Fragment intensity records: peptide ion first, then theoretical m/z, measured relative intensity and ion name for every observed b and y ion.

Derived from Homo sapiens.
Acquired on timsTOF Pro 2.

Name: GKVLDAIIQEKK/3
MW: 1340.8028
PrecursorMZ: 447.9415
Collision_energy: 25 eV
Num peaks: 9
285.192 21 b3
398.276 100 b4
404.250 39 y3
532.309 98 y4
584.340 49 b6
645.393 57 y5
697.424 64 b7
944.541 38 y8
1057.625 20 y9

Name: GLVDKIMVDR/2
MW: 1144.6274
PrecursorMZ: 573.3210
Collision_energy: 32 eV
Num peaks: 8
385.208 38 b4
513.303 100 b5
520.255 75 y4
633.339 34 y5
761.434 94 y6
876.461 40 y7
975.529 15 y8
1088.613 94 y9

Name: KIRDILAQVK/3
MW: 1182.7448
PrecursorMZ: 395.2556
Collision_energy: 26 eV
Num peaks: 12
246.181 71 y2
257.161 89 b4++
313.703 71 b5++
398.287 59 b3
445.277 82 y4
513.314 100 b4
528.332 73 y9++
558.361 68 y5
626.398 79 b5
739.482 38 b6
810.520 17 b7
938.578 74 b8

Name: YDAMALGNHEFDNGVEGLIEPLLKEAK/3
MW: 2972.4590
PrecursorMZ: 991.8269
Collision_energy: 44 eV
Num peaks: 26
279.098 72 b2
350.135 55 b3
399.758 73 y7++
481.175 80 b4
552.212 42 b5
577.363 36 y10++
665.296 42 b6
670.395 34 y12++
682.782 16 b12++
701.456 17 y6
768.315 70 b14++
798.508 97 y7
862.975 66 y16++
882.370 73 b16++
910.881 100 b17++
927.551 16 y8
967.423 73 b18++
1040.635 31 y9
1088.486 62 b20++
1153.719 36 y10
1155.092 69 y21++
1210.741 16 y11
1211.634 39 y22++
1339.783 16 y12
1348.192 70 y25++
1414.184 17 b26++

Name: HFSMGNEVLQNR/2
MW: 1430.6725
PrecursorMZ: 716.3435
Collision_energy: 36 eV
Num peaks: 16
285.135 37 b2
289.162 22 y2
372.167 17 b3
417.220 28 y3
503.207 26 b4
530.305 16 y4
629.373 100 y5
758.416 30 y6
803.314 36 b7
872.458 28 y7
902.383 7 b8
929.480 7 y8
1015.467 11 b9
1060.520 7 y9
1147.552 78 y10
1294.621 24 y11

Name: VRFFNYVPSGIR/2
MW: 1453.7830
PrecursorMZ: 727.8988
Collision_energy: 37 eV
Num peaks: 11
345.224 33 y3
529.309 38 y5
628.378 36 y6
664.357 43 b5
827.420 38 b6
905.484 29 y8
926.488 55 b7
1052.552 52 y9
1110.573 100 b9
1167.595 14 b10
1199.621 46 y10

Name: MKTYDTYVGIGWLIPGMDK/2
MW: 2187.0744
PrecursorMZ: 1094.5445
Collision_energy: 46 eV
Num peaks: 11
450.202 16 y4
547.254 100 y5
639.281 16 b5
660.339 13 y6
773.423 57 y7
1016.523 14 y9
1172.566 13 b10
1186.629 39 y11
1285.697 14 y12
1528.750 34 b13
1641.834 14 b14

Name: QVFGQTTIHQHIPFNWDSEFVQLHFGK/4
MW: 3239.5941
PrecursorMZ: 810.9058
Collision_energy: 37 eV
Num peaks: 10
351.203 16 y3
488.262 16 y4
601.346 100 y5
653.825 46 y11++
729.404 49 y6
828.473 35 y7
1183.577 45 y19++
1191.616 29 y10
1207.072 75 b20++
1492.722 36 y12

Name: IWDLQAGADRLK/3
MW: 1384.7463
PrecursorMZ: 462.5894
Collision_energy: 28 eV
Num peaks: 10
330.195 32 y6++
415.198 33 b3
416.298 89 y3
528.282 75 b4
531.325 100 y4
602.362 29 y5
659.383 82 y6
730.421 60 y7
858.479 27 y8
1086.590 47 y10

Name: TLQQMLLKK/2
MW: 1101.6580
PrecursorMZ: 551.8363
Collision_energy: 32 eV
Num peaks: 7
343.198 100 b3
388.292 63 y3
501.376 83 y4
632.416 61 y5
760.475 24 y6
888.534 93 y7
1001.618 54 y8

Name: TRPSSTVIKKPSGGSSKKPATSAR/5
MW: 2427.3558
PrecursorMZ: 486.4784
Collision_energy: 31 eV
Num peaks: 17
258.156 40 b2
434.236 53 y4
442.241 43 b4
473.277 46 y9++
505.273 36 y5
516.793 27 y10++
529.273 72 b5
573.815 13 y12++
602.326 100 y6
617.331 15 y13++
630.321 58 b6
665.857 90 y14++
729.389 49 b7
730.421 65 y7
742.415 49 b15++
970.568 24 b9
1233.655 58 y13